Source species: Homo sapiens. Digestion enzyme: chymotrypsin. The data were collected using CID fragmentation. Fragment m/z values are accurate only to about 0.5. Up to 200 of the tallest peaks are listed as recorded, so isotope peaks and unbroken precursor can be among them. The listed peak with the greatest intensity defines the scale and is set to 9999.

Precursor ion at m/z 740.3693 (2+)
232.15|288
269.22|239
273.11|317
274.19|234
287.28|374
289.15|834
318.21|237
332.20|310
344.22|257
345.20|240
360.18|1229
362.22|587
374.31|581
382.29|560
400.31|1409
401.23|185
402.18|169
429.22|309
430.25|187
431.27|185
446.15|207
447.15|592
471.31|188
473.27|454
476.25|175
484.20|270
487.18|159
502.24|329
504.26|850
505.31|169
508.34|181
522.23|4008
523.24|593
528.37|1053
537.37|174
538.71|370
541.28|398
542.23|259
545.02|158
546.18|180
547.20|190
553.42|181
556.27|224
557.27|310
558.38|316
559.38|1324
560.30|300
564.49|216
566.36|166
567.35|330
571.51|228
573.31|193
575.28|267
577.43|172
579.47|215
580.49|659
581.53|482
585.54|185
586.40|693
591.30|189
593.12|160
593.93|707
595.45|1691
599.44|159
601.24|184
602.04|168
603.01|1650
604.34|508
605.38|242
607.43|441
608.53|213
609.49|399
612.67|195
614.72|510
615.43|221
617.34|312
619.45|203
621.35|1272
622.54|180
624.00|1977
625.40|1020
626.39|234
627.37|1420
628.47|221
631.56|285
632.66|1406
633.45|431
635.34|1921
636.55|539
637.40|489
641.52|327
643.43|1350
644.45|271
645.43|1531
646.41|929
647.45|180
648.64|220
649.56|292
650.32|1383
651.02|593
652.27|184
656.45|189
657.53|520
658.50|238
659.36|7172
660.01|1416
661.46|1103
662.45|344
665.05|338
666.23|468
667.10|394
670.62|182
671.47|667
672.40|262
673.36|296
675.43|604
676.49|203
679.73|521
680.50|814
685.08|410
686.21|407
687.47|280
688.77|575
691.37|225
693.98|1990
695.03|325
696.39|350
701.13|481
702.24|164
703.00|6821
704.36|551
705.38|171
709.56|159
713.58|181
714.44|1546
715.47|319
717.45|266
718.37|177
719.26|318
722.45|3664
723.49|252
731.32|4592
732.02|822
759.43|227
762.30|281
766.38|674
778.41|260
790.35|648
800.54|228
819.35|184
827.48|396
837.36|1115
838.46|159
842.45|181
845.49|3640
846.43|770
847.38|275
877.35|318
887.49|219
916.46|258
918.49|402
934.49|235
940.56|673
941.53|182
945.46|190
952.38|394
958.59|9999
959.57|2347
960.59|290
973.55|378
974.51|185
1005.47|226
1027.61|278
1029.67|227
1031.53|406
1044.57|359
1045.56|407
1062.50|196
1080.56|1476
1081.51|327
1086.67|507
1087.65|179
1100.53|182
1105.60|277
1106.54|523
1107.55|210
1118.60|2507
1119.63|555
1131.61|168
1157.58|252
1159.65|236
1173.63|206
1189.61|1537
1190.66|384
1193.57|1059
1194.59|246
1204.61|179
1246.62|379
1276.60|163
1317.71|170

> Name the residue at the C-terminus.
Glycine, written G.

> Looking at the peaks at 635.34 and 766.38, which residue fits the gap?
Here the gap is 131.04, a match for methionine (M) with its residue mass of 131.04.

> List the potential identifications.
  GTKIKDAMIC(+57.02)AGASG (almost certain, 99%)

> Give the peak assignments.
269.22 = b3-H2O, 273.11 = y4-H2O, 287.28 = b3, 344.22 = y5-H2O, 362.22 = y5, 382.29 = b4-H2O, 400.31 = b4, 401.23 = b4 isotope, 504.26 = y6-H2O, 505.31 = y6-H2O isotope, 522.23 = y6, 523.24 = y6 isotope, 528.37 = b5, 595.45 = b11 2+, 615.43 = a6, 617.34 = y7-H2O, 624.00 = b12 2+, 625.40 = b6-H2O, 635.34 = y7, 643.43 = b6, 644.45 = b6 isotope, 659.36 = b13 2+, 661.46 = y13 2+, 703.00 = b14 2+ or y14-H2O 2+, 714.44 = b7, 715.47 = b7 isotope, 731.32 = parent-H2O 2+, 766.38 = y8, 827.48 = b8-H2O, 837.36 = y9, 838.46 = y9 isotope, 845.49 = b8, 846.43 = b8 isotope, 940.56 = b9-H2O, 952.38 = y10, 958.59 = b9, 959.57 = b9 isotope, 1080.56 = y11, 1081.51 = y11 isotope, 1118.60 = b10, 1119.63 = b10 isotope, 1189.61 = b11, 1190.66 = b11 isotope, 1193.57 = y12, 1194.59 = y12 isotope, 1246.62 = b12